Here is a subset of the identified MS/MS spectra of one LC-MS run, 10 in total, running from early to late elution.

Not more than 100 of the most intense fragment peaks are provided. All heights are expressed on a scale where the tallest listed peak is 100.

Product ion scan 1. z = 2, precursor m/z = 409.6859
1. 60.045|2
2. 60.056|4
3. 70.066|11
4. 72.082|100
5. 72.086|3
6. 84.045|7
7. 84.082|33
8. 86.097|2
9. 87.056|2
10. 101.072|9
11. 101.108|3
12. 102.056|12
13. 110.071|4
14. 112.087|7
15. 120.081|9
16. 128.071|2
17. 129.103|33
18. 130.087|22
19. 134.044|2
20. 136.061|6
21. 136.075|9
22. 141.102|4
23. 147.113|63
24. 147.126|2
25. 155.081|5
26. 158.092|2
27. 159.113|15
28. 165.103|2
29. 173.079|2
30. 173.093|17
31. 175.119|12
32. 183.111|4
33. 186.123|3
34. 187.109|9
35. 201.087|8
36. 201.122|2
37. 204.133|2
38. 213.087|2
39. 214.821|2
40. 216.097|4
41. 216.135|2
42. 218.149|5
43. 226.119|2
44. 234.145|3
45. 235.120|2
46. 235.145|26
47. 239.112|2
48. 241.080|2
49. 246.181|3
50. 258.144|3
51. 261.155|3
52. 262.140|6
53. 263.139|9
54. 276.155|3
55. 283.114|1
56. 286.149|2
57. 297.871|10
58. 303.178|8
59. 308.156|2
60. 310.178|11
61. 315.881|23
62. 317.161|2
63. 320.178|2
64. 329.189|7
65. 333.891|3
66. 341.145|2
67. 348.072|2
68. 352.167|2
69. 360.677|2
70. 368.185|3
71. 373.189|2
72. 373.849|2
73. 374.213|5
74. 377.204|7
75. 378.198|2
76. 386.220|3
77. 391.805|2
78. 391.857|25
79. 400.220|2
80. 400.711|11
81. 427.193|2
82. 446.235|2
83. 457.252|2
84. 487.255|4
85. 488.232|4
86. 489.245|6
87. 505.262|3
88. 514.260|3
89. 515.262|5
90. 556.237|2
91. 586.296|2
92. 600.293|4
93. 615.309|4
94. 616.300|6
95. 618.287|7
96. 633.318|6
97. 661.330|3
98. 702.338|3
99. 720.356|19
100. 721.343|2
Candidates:
#1 AEEDAQR | very likely
Assigned peaks:
175.119 → y1 +R
303.178 → y2 +Q
374.213 → y3 +A
489.245 → y4 +D
618.287 → y5 +E
201.087 → b2 +AE
158.092 → y1-NH3
286.149 → y2-NH3
173.093 → a2
84.045 → Imm-E-H2O
101.072 → Imm-Q
102.056 → Imm-E
112.087 → Imm-R-NH3
Probably co-isolated: VSQQTEK/2 at m/z 410.21, with y1 147.113, b2 187.109, y2 276.155, y3 377.204, y4 505.262, y5 633.318, y6 720.356

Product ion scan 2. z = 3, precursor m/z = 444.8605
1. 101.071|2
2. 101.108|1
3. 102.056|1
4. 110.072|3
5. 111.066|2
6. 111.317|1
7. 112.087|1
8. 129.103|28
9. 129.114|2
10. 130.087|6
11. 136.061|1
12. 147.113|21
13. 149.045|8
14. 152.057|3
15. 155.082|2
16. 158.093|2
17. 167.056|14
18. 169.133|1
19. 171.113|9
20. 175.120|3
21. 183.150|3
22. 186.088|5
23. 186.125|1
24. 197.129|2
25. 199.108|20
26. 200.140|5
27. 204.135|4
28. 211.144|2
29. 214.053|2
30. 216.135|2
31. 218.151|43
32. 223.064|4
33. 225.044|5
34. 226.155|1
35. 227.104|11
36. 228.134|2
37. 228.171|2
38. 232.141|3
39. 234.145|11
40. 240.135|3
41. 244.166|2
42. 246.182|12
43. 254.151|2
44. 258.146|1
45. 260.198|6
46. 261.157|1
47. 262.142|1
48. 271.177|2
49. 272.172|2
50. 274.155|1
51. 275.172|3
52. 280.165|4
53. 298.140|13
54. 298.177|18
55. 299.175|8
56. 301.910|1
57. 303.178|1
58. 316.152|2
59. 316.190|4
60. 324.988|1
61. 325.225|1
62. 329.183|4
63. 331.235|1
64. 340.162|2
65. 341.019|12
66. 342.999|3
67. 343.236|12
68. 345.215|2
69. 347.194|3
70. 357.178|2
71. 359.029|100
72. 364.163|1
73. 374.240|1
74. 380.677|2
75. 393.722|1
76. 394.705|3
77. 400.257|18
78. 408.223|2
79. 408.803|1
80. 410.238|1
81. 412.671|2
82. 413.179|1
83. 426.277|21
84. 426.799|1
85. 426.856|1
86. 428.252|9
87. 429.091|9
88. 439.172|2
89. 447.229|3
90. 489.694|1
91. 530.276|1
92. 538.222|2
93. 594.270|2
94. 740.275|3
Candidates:
#1 EKPTHC[+57.0215]SEC[+57.0215]GK | very likely
Assigned peaks:
147.113 → y1 +K
204.135 → y2 +G
364.163 → y3 +C[+57.0215]
740.275 → y6 +C[+57.0215]SE
439.172 → y7++ +H
489.694 → y8++ +T
538.222 → y9++ +P
258.146 → b2 +EK
129.103 → y1-H2O
130.087 → y1-NH3
186.125 → y2-H2O
240.135 → b2-H2O
102.056 → a1
101.108 → Imm-K
110.072 → Imm-H

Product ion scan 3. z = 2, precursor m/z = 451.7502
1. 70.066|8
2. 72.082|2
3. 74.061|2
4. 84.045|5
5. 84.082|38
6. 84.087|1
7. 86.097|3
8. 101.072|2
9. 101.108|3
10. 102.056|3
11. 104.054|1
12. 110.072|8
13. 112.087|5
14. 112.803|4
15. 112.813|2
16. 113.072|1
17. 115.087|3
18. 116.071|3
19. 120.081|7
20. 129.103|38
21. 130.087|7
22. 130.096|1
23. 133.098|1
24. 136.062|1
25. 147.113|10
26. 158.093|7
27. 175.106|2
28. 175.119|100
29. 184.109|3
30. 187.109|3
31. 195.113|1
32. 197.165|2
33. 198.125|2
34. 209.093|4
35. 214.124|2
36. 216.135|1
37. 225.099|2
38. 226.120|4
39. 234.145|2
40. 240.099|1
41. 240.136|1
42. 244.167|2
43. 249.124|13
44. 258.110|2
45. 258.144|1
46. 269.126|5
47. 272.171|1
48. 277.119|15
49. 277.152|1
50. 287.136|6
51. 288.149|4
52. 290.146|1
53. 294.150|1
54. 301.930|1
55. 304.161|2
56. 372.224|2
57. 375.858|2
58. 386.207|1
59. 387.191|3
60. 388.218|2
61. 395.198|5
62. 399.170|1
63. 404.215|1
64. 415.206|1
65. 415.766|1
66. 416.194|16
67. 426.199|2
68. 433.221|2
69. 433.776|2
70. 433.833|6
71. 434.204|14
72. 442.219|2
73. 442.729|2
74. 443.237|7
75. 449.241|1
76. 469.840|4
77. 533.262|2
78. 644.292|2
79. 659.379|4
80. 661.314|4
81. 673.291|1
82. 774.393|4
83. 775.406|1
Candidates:
#1 KLQEQEK | very likely
Assigned peaks:
147.113 → y1 +K
404.215 → y3 +QE
533.262 → y4 +E
661.314 → y5 +Q
774.393 → y6 +L
129.103 → y1-H2O
130.087 → y1-NH3
258.144 → y2-H2O
386.207 → y3-H2O
387.191 → y3-NH3
644.292 → y5-NH3
101.108 → a1
443.237 → precursor-NH3++
84.045 → Imm-E-H2O
84.082 → Imm-K-NH3
86.097 → Imm-L/I
101.072 → Imm-Q
102.056 → Imm-E

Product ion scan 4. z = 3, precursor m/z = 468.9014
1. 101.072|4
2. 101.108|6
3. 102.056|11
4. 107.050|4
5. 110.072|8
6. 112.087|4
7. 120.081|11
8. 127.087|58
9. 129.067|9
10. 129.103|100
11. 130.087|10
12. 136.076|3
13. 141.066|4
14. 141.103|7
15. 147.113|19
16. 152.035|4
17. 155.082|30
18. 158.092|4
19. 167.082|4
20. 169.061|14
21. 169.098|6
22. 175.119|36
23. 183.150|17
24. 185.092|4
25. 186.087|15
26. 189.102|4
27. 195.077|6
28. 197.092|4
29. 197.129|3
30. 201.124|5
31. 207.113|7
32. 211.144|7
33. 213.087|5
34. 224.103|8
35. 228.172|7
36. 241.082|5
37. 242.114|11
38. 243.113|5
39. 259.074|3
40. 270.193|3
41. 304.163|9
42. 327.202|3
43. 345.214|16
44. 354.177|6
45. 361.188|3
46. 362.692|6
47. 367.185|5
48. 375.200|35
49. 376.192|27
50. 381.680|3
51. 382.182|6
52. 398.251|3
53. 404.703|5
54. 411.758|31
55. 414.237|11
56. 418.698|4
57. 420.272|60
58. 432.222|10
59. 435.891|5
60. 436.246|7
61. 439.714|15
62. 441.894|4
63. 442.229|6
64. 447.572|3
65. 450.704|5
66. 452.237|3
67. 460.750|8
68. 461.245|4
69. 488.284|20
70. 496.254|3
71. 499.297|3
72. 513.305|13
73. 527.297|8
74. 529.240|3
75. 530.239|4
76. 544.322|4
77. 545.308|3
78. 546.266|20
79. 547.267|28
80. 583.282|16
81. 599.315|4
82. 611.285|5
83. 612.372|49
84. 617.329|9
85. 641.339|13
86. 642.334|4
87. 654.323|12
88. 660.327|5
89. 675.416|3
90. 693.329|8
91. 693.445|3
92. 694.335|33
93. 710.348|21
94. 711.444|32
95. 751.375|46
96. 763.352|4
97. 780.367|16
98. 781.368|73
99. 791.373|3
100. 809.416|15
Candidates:
#1 LRQENM[+15.9949]ELAER | near certain
Assigned peaks:
175.119 → y1 +R
304.163 → y2 +E
375.200 → y3 +A
488.284 → y4 +L
617.329 → y5 +E
270.193 → b2 +LR
398.251 → b3 +Q
527.297 → b4 +E
641.339 → b5 +N
158.092 → y1-NH3
599.315 → y5-H2O
127.087 → b2-NH3++
499.297 → a4
447.572 → precursor-CH4SO+++
101.072 → Imm-Q
102.056 → Imm-E
112.087 → Imm-R-NH3
Probably co-isolated: GPSFNQER/2 at m/z 467.72, with b2 155.082, b3 242.114, y3 432.222, y4 546.266, y5 693.329, y6 780.367

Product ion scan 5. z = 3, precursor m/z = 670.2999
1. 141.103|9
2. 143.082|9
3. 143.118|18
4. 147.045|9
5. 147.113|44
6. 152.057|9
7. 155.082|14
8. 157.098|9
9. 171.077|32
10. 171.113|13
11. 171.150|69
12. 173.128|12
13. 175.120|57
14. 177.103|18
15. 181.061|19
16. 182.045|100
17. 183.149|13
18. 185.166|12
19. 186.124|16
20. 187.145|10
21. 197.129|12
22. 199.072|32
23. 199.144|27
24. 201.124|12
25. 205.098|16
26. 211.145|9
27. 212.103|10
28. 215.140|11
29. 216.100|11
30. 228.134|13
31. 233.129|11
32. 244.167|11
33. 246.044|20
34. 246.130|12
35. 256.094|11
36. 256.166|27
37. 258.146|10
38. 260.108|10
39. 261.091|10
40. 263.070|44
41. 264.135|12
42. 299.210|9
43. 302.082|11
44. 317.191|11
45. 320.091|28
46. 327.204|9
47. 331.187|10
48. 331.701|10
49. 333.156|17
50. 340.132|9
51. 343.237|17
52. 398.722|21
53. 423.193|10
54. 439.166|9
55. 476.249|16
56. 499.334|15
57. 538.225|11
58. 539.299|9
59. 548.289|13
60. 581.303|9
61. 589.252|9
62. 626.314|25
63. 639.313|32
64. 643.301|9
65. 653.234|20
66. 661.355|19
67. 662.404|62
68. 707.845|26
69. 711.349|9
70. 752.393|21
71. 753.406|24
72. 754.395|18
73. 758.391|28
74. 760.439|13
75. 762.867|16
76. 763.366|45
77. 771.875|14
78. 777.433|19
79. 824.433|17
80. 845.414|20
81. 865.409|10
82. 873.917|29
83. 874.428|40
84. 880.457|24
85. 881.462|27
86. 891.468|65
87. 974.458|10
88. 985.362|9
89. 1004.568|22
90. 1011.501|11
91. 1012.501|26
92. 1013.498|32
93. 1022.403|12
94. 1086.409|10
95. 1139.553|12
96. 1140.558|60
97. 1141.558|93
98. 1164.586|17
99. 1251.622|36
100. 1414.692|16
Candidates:
#1 DM[+15.9949]GFQYSC[+57.0215]INDYRPVK | near certain
Assigned peaks:
147.113 → y1 +K
343.237 → y3 +PV
499.334 → y4 +R
662.404 → y5 +Y
331.701 → y5++
777.433 → y6 +D
891.468 → y7 +N
1004.568 → y8 +I
1164.586 → y9 +C[+57.0215]
1251.622 → y10 +S
626.314 → y10++
1414.692 → y11 +Y
707.845 → y11++
771.875 → y12++ +Q
845.414 → y13++ +F
873.917 → y14++ +G
263.070 → b2 +DM[+15.9949]
320.091 → b3 +G
874.428 → y7-NH3
762.867 → y12-H2O++
763.366 → y12-NH3++
865.409 → y14-NH3++
199.072 → b2-CH4SO
256.094 → b3-CH4SO
302.082 → b3-H2O
333.156 → internal GFQ
Probably co-isolated: VVGAMQLYSVDR/2 at m/z 669.35, with y1 175.120, b2 199.144, b3 256.166, b4 327.204, y4 476.249, y5 639.313, y6 752.393, y7 880.457, y8 1011.501, y10 1139.553

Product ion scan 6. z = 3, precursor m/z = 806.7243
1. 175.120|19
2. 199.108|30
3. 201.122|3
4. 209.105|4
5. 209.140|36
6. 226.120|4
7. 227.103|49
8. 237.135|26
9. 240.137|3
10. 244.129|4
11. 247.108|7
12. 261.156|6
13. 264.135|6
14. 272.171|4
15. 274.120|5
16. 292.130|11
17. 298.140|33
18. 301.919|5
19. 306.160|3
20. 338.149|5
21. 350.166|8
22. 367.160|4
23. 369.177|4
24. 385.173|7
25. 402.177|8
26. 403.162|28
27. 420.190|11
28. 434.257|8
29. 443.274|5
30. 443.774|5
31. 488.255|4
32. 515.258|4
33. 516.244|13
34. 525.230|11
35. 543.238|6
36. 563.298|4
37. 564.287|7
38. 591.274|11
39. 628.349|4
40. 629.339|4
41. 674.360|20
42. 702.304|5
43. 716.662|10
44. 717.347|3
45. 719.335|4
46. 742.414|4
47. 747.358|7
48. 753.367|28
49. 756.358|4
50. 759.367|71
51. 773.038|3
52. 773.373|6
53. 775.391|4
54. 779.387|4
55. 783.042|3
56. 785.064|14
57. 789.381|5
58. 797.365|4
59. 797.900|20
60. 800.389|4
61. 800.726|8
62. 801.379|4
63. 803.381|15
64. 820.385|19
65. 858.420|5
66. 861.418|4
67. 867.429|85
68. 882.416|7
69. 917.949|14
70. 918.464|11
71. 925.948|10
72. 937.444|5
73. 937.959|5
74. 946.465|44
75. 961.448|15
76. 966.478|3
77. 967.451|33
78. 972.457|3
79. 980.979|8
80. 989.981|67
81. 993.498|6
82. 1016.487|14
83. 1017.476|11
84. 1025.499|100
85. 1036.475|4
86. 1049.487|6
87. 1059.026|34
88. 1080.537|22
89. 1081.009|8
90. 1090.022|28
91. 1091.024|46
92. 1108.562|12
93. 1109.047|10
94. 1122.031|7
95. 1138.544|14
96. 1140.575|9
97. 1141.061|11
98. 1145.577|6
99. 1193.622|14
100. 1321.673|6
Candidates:
#1 AAPEASGTPSSDAVSRLEEEMRK | near certain
Assigned peaks:
434.257 → y3 +MRK
563.298 → y4 +E
674.360 → y11++
775.391 → y13++ +SD
867.429 → y15++ +PS
917.949 → y16++ +T
946.465 → y17++ +G
989.981 → y18++ +S
1025.499 → y19++ +A
1090.022 → y20++ +E
1138.544 → y21++ +P
759.367 → y21+++
783.042 → y22+++ +A
240.137 → b3 +AAP
369.177 → b4 +E
803.381 → y6-H2O
858.420 → y15-H2O++
937.959 → y17-NH3++
980.979 → y18-H2O++
1016.487 → y19-H2O++
1081.009 → y20-H2O++
1049.487 → b21-H2O++
800.726 → precursor-H2O+++
298.140 → internal APE
385.173 → internal PEAS

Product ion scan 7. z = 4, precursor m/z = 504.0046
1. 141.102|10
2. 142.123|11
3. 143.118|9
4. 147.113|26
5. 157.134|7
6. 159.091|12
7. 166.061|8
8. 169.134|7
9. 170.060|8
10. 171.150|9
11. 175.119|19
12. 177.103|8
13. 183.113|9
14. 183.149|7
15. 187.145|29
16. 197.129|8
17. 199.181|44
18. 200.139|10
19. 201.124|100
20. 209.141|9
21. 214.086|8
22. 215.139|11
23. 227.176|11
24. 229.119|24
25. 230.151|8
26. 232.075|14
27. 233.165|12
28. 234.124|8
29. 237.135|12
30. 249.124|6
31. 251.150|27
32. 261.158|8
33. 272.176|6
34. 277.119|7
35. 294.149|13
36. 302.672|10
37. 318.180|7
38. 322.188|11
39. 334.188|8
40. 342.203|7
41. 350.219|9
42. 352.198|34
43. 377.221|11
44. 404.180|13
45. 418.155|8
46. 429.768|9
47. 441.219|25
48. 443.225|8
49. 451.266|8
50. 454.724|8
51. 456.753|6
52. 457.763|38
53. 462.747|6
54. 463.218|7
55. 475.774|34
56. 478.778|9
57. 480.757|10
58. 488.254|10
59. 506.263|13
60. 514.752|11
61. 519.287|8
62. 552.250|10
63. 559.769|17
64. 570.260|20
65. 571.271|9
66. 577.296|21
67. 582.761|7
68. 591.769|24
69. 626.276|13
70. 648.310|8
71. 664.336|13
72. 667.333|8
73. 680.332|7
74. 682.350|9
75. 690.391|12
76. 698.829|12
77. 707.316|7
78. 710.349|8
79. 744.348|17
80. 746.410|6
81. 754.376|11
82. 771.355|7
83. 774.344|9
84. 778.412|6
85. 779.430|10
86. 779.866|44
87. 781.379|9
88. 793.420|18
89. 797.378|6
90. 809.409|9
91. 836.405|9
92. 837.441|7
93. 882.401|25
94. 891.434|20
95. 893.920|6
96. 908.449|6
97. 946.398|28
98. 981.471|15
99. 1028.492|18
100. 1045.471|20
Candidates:
#1 LLDIAC[+57.0215]WIHHKYNSDK | near certain
Assigned peaks:
147.113 → y1 +K
463.218 → y4 +NSD
626.276 → y5 +Y
754.376 → y6 +K
891.434 → y7 +H
1028.492 → y8 +H
514.752 → y8++
664.336 → y10++ +WI
443.225 → y10+++
744.348 → y11++ +C[+57.0215]
779.866 → y12++ +A
836.405 → y13++ +I
893.920 → y14++ +D
227.176 → b2 +LL
342.203 → b3 +D
771.355 → y12-NH3++
199.181 → a2
418.155 → internal AC[+57.0215]W
159.091 → Imm-W
Probably co-isolated: LTLHVGDGFEFM[+15.9949]K/3 at m/z 503.92, with b2 215.139, y2 294.149, y3 441.219, y4 570.260, b8 793.420, y8 946.398, y9 1045.471

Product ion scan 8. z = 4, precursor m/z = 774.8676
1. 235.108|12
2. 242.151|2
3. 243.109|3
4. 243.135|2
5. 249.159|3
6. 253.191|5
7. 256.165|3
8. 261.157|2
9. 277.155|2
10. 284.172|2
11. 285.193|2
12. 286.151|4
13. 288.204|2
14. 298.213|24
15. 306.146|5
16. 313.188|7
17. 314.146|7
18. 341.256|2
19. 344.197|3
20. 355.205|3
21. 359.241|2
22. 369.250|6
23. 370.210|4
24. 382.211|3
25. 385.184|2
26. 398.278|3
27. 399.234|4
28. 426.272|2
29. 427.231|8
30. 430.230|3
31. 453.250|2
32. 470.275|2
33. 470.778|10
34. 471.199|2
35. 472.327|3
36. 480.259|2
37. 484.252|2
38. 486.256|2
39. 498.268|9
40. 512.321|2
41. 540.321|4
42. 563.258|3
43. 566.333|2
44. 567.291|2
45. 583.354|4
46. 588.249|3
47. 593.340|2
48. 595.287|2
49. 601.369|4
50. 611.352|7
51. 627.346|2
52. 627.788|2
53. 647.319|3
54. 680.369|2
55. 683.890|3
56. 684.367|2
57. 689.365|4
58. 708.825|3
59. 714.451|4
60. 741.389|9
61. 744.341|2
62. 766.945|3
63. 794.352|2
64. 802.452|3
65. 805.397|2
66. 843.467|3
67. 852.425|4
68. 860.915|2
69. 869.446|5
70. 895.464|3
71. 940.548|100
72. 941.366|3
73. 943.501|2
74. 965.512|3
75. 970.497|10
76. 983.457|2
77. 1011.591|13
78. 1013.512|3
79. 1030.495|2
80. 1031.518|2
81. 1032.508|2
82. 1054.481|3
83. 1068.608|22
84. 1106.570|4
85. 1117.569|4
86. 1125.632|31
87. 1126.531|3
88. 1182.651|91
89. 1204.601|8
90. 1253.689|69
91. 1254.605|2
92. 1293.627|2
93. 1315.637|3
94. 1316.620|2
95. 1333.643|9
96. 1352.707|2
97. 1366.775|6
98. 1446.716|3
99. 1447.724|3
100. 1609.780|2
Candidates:
#1 AYAANSHQGQM[+15.9949]LAQYIESFTQGSIEAHK | very likely
Assigned peaks:
284.172 → y2 +HK
355.205 → y3 +A
484.252 → y4 +E
684.367 → y6 +SI
741.389 → y7 +G
869.446 → y8 +Q
970.497 → y9 +T
1117.569 → y10 +F
1204.601 → y11 +S
1333.643 → y12 +E
1446.716 → y13 +I
1609.780 → y14 +Y
805.397 → y14++
235.108 → b2 +AY
306.146 → b3 +A
588.249 → b11++
744.341 → b14++ +LAQ
852.425 → y8-NH3
1315.637 → y12-H2O
1316.620 → y12-NH3
860.915 → y15-NH3++
1447.724 → y13 isotope
Probably co-isolated: GSSVHVLYSTPAC[+57.0215]YLWELNK/3 at m/z 775.38, with y2 261.157, b6 567.291, b7 680.369, y5 689.365, y7 965.512, b10 1031.518, y10 1293.627

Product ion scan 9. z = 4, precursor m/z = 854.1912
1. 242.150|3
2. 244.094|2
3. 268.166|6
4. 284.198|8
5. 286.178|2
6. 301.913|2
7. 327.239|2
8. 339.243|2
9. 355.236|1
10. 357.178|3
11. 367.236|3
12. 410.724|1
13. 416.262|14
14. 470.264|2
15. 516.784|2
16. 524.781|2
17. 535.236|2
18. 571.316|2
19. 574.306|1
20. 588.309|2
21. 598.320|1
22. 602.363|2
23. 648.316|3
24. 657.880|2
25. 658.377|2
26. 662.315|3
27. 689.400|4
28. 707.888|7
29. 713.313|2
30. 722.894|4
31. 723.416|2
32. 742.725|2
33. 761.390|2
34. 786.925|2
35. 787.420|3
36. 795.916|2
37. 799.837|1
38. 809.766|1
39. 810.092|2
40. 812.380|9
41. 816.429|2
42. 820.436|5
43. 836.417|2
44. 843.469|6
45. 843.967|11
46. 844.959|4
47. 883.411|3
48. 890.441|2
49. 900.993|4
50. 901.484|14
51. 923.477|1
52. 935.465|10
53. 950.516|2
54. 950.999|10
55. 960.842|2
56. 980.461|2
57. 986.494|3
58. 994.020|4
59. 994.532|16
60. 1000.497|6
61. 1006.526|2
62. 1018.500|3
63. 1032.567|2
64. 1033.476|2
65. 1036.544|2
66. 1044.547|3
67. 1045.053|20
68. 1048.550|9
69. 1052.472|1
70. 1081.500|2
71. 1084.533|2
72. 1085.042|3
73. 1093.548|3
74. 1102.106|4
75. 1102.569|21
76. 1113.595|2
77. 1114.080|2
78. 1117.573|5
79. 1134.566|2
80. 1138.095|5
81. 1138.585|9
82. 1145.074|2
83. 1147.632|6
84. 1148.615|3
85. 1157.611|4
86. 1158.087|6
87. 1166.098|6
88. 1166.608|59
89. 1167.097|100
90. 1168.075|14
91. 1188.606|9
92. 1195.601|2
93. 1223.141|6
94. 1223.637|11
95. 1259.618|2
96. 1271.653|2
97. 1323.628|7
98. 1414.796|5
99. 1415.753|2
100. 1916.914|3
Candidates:
#1 AYYHLLEQVAPKGDEEGVPAVVIDMSGLREK | near certain
Assigned peaks:
602.363 → y5
689.400 → y6 +S
820.436 → y7 +M
410.724 → y7++
935.465 → y8 +D
1048.550 → y9 +I
524.781 → y9++
1147.632 → y10 +V
574.306 → y10++
1414.796 → y13 +PAV
707.888 → y13++
1113.595 → y21++
742.725 → y21+++
535.236 → b4
648.316 → b5 +L
761.390 → b6 +L
890.441 → b7 +E
1018.500 → b8 +Q
1117.573 → b9 +V
1188.606 → b10 +A
1000.497 → b18++
1084.533 → b20++ +PA
1138.585 → precursor+++
1085.042 → b20++ isotope
Probably co-isolated: ILGADTSVDLEETGRVLSIGDGIAR/3 at m/z 853.12, with b3 284.198, b4 355.236, y4 416.262, b5 470.264, y6 588.309

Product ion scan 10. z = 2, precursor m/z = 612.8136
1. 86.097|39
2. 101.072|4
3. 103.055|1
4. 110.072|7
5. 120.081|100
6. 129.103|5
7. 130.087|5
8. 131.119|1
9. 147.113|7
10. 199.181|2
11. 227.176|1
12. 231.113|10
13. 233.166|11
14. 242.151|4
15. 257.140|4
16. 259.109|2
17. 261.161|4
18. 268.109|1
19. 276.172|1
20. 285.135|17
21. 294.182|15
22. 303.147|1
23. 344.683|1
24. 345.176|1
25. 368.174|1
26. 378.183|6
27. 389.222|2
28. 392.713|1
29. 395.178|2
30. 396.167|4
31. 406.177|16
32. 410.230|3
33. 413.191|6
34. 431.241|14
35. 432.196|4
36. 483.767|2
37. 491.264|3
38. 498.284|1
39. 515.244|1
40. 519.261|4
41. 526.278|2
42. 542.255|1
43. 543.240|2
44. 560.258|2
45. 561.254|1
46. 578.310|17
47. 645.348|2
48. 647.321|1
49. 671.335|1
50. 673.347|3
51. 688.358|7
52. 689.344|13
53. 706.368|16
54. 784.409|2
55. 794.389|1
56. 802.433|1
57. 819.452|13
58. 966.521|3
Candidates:
#1 [-17.0265]-QFFLQFHFK | near certain
Assigned peaks:
147.113 → y1 +K
294.182 → y2 +F
431.241 → y3 +H
578.310 → y4 +F
706.368 → y5 +Q
819.452 → y6 +L
410.230 → y6++
966.521 → y7 +F
483.767 → y7++
259.109 → b2 +[-17.0265]-QF
406.177 → b3 +F
519.261 → b4 +L
647.321 → b5 +Q
794.389 → b6 +F
129.103 → y1-H2O
130.087 → y1-NH3
276.172 → y2-H2O
689.344 → y5-NH3
345.176 → y5-NH3++
802.433 → y6-NH3
231.113 → a2
378.183 → a3
491.264 → a4
233.166 → internal FL-CO
242.151 → internal LQ
257.140 → internal FH-CO
261.161 → internal FL
285.135 → internal FH
389.222 → internal FLQ
413.191 → internal QFH
526.278 → internal LQFH
560.258 → internal QFHF
86.097 → Imm-L/I
101.072 → Imm-Q
110.072 → Imm-H
120.081 → Imm-F

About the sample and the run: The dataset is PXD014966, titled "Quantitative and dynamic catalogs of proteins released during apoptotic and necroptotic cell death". Sample from Homo sapiens. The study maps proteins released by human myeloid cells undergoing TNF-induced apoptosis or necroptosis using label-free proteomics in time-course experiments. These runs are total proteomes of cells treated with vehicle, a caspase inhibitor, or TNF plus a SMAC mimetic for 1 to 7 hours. Sample details: treatment: vehicle (DMSO); time: 7 h; method: label-free. Proteins were proteolysed with trypsin. Acquired with HCD fragmentation.